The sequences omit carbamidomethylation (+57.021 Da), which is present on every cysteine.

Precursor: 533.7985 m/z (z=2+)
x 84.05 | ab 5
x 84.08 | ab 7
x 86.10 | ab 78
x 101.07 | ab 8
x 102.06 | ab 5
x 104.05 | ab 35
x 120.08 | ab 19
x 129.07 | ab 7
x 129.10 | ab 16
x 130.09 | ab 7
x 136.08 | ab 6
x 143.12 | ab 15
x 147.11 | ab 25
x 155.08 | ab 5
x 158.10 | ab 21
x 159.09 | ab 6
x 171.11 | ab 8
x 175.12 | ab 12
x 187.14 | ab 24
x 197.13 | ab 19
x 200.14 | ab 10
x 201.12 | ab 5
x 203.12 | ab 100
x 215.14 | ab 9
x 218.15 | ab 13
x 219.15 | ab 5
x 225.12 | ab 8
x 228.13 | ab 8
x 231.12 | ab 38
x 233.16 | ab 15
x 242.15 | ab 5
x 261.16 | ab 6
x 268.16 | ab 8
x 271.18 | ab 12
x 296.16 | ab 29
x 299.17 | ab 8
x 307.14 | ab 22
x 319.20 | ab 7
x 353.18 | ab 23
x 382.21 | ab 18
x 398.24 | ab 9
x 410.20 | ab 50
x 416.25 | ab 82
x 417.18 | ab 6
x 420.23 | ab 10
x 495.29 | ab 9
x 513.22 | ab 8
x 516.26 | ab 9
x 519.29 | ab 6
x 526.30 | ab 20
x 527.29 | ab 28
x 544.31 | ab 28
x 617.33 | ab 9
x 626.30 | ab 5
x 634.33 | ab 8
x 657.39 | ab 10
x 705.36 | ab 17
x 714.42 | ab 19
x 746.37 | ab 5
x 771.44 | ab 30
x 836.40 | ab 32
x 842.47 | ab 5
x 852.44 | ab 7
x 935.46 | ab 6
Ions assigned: 147.11 is y1, 218.15 is y2, 319.20 is y3, 416.25 is y4, 544.31 is y5, 657.39 is y6, 714.42 is y7, 771.44 is y8, 842.47 is y9, 225.12 is b2, 296.16 is b3, 353.18 is b4, 410.20 is b5, 129.10 is y1-H2O, 130.09 is y1-NH3, 200.14 is y2-H2O, 201.12 is y2-NH3, 398.24 is y4-H2O, 526.30 is y5-H2O, 527.29 is y5-NH3, 634.33 is b7-NH3, 84.05 is a1, 197.13 is a2, 268.16 is a3, 382.21 is a5, 129.07 is internal AG, 143.12 is internal GI-CO, 171.11 is internal GI, 228.13 is internal GGI, 242.15 is internal IQ, 299.17 is internal GIQ, 84.08 is K-NH3 immonium, 86.10 is L/I immonium, 101.07 is Q immonium
Plausible peptides:
1. (pyro)-QLAGGIQPTAK: very high
Mods: cyclisation to pyroglutamate on the N-terminus
Chemical formula: C47H79N13O15
Calculated mass: 1065.5819 Da
Share of listed intensity explained: 57%
Cleavages seen: 9 of 10
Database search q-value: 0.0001
Taxon: Psylliodes chrysocephalus
Measured neutral mass: 1065.582 Da
Likely also present: MVMADVLCK (2+), giving 231.12 is b2, 307.14 is y2, 420.23 is y3, 519.29 is y4, 705.36 is y6, 836.40 is y7, 935.46 is y8

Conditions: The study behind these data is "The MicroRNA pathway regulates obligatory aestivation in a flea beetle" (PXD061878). The sample under study is from Psylliodes chrysocephalus. Recorded for this sample: material: whole body, adult females (pool of 4). Protease: trypsin. Fragment spectra were generated by HCD and measured on Q Exactive.